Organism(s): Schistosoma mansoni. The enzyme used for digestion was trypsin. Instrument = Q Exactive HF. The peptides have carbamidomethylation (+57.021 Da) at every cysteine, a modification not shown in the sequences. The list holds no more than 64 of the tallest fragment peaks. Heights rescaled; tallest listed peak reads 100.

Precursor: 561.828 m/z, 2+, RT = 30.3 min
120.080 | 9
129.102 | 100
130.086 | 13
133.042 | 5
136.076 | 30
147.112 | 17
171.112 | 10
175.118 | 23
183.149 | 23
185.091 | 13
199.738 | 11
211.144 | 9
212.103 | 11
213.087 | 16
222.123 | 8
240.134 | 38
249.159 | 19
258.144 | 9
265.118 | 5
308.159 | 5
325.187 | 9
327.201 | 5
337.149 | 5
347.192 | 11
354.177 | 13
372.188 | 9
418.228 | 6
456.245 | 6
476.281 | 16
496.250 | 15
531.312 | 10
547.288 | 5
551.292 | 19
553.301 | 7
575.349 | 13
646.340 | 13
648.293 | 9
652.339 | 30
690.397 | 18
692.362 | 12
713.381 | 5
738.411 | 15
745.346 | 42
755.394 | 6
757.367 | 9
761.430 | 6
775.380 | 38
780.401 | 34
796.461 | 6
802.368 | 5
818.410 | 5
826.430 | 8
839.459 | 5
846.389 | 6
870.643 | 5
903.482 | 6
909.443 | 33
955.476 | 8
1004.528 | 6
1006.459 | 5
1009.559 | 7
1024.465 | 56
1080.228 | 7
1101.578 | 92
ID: IGLTYVSNKK
Est. probability: 90%
Other possibilities: n/a
Modified residues: none
Molecular formula: C51H87N13O15
Monoisotopic mass: 1121.6445 Da
Measured neutral mass: 1121.641 Da
Annotation:
129.10	y1-H2O
130.09	y1-NH3
136.08	immonium Y
147.11	y1
171.11	b2
476.28	y4
575.35	y5
738.41	y6
839.46	y7
1009.56	y9
Probably co-isolated: EKNPLPTKEDIAAEK [z=3] - b2 258.14, y3 347.19, b3 372.19, y4 418.23, y5 531.31, y6 646.34, y7 775.38, y9 1004.53, y10 1101.58